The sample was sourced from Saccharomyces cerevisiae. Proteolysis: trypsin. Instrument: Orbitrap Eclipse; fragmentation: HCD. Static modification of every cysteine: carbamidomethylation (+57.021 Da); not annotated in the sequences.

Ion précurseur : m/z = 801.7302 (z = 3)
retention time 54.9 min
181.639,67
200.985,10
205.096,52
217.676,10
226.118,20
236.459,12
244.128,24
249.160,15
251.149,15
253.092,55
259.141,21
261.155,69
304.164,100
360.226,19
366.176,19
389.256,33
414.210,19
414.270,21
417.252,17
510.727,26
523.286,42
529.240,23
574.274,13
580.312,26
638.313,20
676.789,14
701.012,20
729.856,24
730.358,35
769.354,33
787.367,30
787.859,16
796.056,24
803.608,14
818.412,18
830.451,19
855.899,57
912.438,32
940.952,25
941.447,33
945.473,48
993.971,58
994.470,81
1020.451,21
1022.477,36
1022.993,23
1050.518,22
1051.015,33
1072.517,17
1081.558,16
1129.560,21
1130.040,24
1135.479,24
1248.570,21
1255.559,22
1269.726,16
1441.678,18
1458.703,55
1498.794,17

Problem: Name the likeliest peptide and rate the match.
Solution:
1) FGVIYLHDPLLDNHMDYVNK	high, 99%

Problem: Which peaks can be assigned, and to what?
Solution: 205.096 = b2; 244.128 = y2-NH3; 251.149 = LH internal; 253.092 = HD internal; 261.155 = y2; 304.164 = b3; 360.226 = y3; 366.176 = LHD internal; 389.256 = a4; 414.210 = YLH internal; 417.252 = b4; 510.727 = y8²⁺; 523.286 = y4; 529.240 = YLHD internal; 580.312 = b5; 638.313 = y5; 729.856 = y12²⁺; 730.358 = y12²⁺+i; 769.354 = y6; 787.367 = y13²⁺; 796.056 = prec-NH3³⁺; 830.451 = b7; 855.899 = y14²⁺; 912.438 = y15²⁺; 940.952 = b16²⁺; 941.447 = b16²⁺+i; 945.473 = b8; 993.971 = y16²⁺; 994.470 = y16²⁺+i; 1020.451 = y8; 1022.477 = b17²⁺; 1050.518 = y17²⁺; 1051.015 = y17²⁺+i; 1135.479 = y9; 1248.570 = y10; 1441.678 = y12-NH3; 1458.703 = y12